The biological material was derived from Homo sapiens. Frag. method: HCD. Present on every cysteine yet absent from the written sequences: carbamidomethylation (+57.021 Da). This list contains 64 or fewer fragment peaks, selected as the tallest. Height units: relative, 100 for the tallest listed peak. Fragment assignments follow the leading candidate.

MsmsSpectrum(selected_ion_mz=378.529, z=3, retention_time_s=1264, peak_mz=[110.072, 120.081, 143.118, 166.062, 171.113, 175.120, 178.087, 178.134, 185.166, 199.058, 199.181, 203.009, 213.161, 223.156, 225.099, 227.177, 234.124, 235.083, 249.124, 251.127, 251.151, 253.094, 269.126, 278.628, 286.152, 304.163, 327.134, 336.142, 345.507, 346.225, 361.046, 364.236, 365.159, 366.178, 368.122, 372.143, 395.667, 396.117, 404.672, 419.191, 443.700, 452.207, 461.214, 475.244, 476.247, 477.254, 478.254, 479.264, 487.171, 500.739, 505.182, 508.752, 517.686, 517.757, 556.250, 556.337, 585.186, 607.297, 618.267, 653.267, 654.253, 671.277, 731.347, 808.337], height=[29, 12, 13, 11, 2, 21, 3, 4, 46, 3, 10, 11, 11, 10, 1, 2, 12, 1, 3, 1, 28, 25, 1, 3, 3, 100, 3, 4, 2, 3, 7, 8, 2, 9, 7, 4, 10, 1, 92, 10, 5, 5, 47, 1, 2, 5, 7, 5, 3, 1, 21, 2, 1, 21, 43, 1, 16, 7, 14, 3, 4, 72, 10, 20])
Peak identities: 175.120: y1 | 304.163: y2 | 419.191: y3 | 556.250: y4 | 278.628: y4++ | 671.277: y5 | 336.142: y5++ | 808.337: y6 | 404.672: y6++ | 461.214: y7++ | 517.757: y8++ | 345.507: y8+++ | 213.161: b2 | 286.152: y2-H2O | 653.267: y5-H2O | 654.253: y5-NH3 | 327.134: y5-H2O++ | 395.667: y6-H2O++ | 452.207: y7-H2O++ | 508.752: y8-H2O++ | 185.166: a2 | 199.181: int LL-CO | 223.156: int LH-CO | 225.099: int HD-CO | 227.177: int LL | 251.151: int LH | 253.094: int HD | 364.236: int LLH | 366.178: int LHD | 368.122: int DHD | 479.264: int LLHD | 505.182: int HDHD | 110.072: Imm-H
Suggested sequence: VLLHDHDER
Certainty: firm, 99%
Other candidates: nothing close
Monoisotopic mass: 1132.5625 Da; Matched intensity: 80%; Backbone bonds with an ion: 8 of 8; Species: Homo sapiens; Observed mass: 1132.565 Da